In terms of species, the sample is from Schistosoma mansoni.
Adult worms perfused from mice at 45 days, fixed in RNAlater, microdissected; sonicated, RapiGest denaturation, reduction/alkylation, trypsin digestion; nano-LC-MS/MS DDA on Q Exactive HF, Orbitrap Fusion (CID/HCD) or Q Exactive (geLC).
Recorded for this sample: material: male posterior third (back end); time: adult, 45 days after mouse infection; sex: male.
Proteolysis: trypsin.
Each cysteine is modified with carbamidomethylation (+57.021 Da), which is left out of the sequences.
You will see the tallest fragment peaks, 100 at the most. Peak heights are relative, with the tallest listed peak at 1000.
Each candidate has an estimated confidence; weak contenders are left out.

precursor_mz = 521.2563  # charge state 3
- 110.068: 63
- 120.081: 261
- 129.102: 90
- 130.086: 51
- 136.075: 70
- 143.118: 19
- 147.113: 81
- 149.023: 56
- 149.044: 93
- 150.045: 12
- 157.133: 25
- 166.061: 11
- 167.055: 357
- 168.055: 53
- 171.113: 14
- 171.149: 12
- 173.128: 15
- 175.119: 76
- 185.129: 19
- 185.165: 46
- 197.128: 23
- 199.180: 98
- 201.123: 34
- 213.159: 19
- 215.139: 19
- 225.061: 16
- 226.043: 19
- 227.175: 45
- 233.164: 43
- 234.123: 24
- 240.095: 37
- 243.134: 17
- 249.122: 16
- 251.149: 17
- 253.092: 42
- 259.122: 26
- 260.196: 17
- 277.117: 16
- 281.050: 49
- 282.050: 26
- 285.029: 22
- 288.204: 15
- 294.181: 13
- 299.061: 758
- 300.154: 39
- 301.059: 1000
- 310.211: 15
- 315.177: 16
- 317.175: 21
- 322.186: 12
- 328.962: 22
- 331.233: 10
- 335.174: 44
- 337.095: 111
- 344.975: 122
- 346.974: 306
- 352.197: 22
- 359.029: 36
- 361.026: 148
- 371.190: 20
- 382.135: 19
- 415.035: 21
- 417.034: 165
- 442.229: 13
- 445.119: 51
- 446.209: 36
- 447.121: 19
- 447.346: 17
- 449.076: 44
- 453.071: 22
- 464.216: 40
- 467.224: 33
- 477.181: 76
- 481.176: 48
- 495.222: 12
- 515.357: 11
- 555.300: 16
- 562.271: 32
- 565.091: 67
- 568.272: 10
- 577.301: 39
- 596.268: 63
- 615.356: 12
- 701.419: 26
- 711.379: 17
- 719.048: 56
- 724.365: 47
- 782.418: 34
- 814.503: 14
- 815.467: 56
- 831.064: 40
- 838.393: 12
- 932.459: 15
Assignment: TLHDELEFIEGMK
Probability correct: 90%
Theoretical neutral mass: 1560.7494 Da | Backbone bonds with an ion: 9 of 12 | Order not fixed by the main ion series: T1-L2, L6-E7, G11-M12
Fragment ions: 147.113 (y1 +K), 335.174 (y3 +GM), 464.216 (y4 +E), 577.301 (y5 +I), 724.365 (y6 +F), 215.139 (b2 +TL), 352.197 (b3 +H), 467.224 (b4 +D), 596.268 (b5 +E), 838.393 (b7 +LE), 129.102 (y1-H2O), 130.086 (y1-NH3), 446.209 (y4-H2O), 197.128 (b2-H2O), 568.272 (a5), 120.081 (Imm-F)